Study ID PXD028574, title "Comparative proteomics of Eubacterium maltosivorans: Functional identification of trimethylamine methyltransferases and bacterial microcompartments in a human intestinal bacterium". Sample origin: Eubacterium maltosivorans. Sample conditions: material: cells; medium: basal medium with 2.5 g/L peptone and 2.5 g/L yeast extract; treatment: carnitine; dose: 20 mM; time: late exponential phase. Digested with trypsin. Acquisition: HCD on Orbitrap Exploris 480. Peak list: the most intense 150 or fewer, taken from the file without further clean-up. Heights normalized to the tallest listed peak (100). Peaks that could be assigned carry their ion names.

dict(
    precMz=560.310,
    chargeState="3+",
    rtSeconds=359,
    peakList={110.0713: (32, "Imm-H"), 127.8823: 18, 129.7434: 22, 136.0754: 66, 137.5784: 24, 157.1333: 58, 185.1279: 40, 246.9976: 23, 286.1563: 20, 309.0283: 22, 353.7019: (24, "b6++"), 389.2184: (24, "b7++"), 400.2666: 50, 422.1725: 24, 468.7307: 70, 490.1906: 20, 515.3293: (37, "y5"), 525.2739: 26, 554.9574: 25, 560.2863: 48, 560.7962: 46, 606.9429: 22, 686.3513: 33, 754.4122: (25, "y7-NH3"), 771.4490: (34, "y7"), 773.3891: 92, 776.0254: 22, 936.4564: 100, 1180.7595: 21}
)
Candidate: HKKPSQAMQQGGIIR
Certainty: 90%
Mods: none | Chemical formula: C71H123N25O20S | Calculated mass: 1677.9097 Da | Cleavages seen: 4 of 14 | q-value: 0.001 | Precursor neutral mass: 1677.908 Da | Residues the ladder does not order: H1-Q6, G11-R15